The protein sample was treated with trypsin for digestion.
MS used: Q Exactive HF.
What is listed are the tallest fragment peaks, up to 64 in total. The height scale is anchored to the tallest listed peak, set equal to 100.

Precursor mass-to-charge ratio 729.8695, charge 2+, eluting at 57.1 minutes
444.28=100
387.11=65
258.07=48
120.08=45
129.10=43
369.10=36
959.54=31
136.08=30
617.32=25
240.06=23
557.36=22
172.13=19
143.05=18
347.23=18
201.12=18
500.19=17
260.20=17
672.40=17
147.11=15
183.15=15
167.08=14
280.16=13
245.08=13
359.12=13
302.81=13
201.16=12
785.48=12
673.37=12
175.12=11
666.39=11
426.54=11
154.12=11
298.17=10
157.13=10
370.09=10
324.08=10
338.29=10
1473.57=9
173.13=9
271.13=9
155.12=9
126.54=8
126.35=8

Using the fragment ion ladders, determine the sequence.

With a charge of 2+, the precursor at m/z 729.8695 amounts to 1457.724 Da as a neutral molecule.

The y series is read from the C-terminus and starts from water plus a proton (19.018):
y1 147.11: +128.09 = K
y2 260.20: +113.09 = L/I
y3 347.23: +87.03 = S
y4 444.28: +97.05 = P
y5 557.36: +113.08 = L/I
y6 672.40: +115.04 = D
y7 785.48: +113.08 = L/I
y9 959.54: +174.06 = a mass that would fit A + C, or S + S
Step from the last y ion to MH+: 499.19 = a gap, left open

Beginning at a proton (1.007), read the b ions from the N-terminus:
b1 143.05: +142.04 = N with the terminal +27.99
b2 258.07: +115.02 = D
b3 387.11: +129.04 = E
b4 500.19: +113.08 = L/I

The steps fix (+27.99)-NDEL[174.06 Da]LDLPSLK, where a mass stands for residues that they leave open. L is written for L/I.

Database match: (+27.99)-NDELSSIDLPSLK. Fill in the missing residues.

SS accounts for the 174.06 gap (calc. 174.064).
The whole peptide comes to 1457.725 Da, against 1457.724 measured.

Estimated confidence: probable
Assigned peaks: 147.11 = y1, 260.20 = y2, 347.23 = y3, 444.28 = y4, 557.36 = y5, 672.40 = y6, 785.48 = y7, 959.54 = y9, 143.05 = b1, 258.07 = b2, 387.11 = b3, 500.19 = b4, 129.10 = y1-H2O, 240.06 = b2-H2O, 369.10 = b3-H2O, 370.09 = b3-NH3, 359.12 = a3, 173.13 = internal-LS-CO, 201.12 = internal-LS, 245.08 = internal-DE